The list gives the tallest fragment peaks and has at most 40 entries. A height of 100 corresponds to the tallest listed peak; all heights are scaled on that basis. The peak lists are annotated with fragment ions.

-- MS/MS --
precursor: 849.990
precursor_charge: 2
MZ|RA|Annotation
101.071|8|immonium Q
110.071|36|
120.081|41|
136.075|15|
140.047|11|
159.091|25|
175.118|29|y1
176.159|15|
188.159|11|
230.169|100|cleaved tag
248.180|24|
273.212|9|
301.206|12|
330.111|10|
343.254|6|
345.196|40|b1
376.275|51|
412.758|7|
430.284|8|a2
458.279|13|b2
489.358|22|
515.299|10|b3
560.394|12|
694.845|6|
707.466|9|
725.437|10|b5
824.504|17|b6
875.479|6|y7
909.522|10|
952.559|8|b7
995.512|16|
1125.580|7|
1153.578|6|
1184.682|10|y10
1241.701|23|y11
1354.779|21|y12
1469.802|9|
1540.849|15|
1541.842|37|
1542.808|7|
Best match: (+229.16)-DIGPLVQQTIMVR
Assignment confidence: high, 99%
Mods: a TMT 6/10/11-plex tag on the N-terminus; Calculated monoisotopic mass: 1697.9701 Da; Intensity explained: 41%; Precursor neutral mass: 1697.965 Da; Order not fixed by the main ion series: P4-L5, Q8-V12

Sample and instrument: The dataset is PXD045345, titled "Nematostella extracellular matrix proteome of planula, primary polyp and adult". Biological source: Nematostella vectensis. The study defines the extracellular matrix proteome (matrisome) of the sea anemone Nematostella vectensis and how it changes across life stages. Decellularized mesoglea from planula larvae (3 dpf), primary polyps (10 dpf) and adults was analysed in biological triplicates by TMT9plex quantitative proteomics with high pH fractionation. Sample conditions: material: decellularized mesoglea (extracellular matrix). Cleaved with trypsin. The data come from Q Exactive.